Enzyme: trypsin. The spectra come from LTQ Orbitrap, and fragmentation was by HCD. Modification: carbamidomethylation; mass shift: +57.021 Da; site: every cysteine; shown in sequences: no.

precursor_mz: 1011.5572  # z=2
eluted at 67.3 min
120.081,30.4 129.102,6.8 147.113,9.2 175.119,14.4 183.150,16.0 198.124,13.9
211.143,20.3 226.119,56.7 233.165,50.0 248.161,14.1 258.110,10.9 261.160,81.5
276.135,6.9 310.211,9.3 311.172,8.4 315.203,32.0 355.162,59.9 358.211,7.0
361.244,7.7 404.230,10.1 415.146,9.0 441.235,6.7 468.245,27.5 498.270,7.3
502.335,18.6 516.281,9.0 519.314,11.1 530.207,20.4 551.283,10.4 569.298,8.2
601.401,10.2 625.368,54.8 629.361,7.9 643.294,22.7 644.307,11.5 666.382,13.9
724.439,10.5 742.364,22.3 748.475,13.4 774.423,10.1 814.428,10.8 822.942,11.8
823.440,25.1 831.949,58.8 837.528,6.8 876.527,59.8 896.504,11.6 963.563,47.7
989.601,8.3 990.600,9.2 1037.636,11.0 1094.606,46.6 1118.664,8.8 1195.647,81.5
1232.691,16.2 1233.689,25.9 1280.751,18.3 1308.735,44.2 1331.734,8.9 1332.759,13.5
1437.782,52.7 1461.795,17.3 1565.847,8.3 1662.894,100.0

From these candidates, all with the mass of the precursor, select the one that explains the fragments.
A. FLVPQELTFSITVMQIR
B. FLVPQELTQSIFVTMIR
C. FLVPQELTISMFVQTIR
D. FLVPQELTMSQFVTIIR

Candidate D.

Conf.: firm
Assignments:
- 120.081: immonium F
- 175.119: y1
- 198.124: PQ-CO internal
- 226.119: PQ internal
- 233.165: a2
- 258.110: QE internal
- 261.160: b2
- 276.135: QF internal
- 310.211: LVP internal
- 355.162: PQE internal
- 468.245: PQEL internal
- 502.335: y4
- 601.401: y5
- 748.475: y6
- 774.423: y13-H2O++
- 822.942: y14-H2O++
- 823.440: y14-NH3++
- 831.949: y14++
- 876.527: y7
- 963.563: y8
- 1094.606: y9
- 1195.647: y10
- 1308.735: y11
- 1437.782: y12
- 1565.847: y13
- 1662.894: y14